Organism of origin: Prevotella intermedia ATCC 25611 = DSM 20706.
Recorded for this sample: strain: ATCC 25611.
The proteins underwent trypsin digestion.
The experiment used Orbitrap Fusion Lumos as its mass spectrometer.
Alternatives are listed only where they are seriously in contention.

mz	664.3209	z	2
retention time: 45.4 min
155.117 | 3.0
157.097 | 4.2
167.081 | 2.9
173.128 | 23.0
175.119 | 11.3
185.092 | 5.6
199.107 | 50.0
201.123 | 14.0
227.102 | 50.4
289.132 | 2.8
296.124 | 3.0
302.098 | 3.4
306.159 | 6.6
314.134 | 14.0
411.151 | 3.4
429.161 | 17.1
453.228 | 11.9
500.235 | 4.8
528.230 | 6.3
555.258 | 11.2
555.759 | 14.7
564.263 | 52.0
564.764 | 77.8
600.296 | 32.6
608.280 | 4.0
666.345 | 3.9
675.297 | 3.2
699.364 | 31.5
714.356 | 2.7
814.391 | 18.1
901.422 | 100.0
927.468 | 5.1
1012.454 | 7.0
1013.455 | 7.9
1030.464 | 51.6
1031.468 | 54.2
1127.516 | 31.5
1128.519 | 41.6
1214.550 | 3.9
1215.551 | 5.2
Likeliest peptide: LSPESDVFFMR
P(correct): 0.99
Other candidates: none found
Formula: C60H90N14O18S | Calculated monoisotopic mass: 1326.6278 Da | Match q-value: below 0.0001 | Neutral mass: 1326.627 Da | Residues whose order the peaks leave open: none
Ions assigned:
175.119,y1
306.159,y2
453.228,y3
600.296,y4
699.364,y5
814.391,y6
901.422,y7
1030.464,y8
1127.516,y9
564.263,y9^2
1214.550,y10
201.123,b2
289.132,y2-NH3
1012.454,y8-H2O
555.258,y9-H2O^2
173.128,a2
157.097,int SP-CO
167.081,int SP-H2O
185.092,int SP
199.107,int PE-CO
227.102,int PE
296.124,int SPE-H2O
314.134,int SPE
429.161,int PESD
528.230,int PESDV
675.297,int PESDVF
555.759,y9-H2O^2 M+1
1013.455,y8-H2O M+1
1031.468,y8 M+1
1128.519,y9 M+1
1215.551,y10 M+1